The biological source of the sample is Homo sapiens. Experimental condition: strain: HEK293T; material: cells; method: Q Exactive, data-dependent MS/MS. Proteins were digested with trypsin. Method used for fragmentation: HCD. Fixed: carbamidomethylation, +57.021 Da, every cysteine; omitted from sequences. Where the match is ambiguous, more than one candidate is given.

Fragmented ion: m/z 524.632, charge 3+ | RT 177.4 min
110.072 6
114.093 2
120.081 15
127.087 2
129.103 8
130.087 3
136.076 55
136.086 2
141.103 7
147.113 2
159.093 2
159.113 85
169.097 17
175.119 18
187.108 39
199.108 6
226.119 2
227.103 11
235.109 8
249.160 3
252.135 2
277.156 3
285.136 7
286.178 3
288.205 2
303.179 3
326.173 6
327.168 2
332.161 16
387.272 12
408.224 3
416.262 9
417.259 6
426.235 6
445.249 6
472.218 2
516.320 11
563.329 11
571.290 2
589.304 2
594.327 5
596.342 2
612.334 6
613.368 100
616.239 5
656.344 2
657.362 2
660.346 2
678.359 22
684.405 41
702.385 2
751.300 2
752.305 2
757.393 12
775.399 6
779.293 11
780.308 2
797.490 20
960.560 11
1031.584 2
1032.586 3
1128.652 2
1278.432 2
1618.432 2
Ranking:
1. SVVGTPAYLAPEVLR (secure, 99%)
Mods: none; Formula: C72H118N18O21; Bond coverage: 12 of 14; Residues the ladder does not order: S1-V2, G4-T5
Annotated peaks:
imm Y 136.08
a2 159.11
b2-H2O 169.10
y1 175.12
b2 187.11
int. TP 199.11
int. PE 227.10
int. AY 235.11
int. YL-CO 249.16
int. YL 277.16
b3 286.18
y2 288.21
int. PEV 326.17
int. GTPA 327.17
int. PAY 332.16
y3 387.27
b5-H2O 426.24
int. PAYL 445.25
y4 516.32
b7-H2O 594.33
y5-NH3 596.34
b7 612.33
y5 613.37
y6 684.41
b8-H2O 757.39
b8 775.40
y7 797.49
y8 960.56
y9 1031.58
y9 M+1 1032.59
y10 1128.65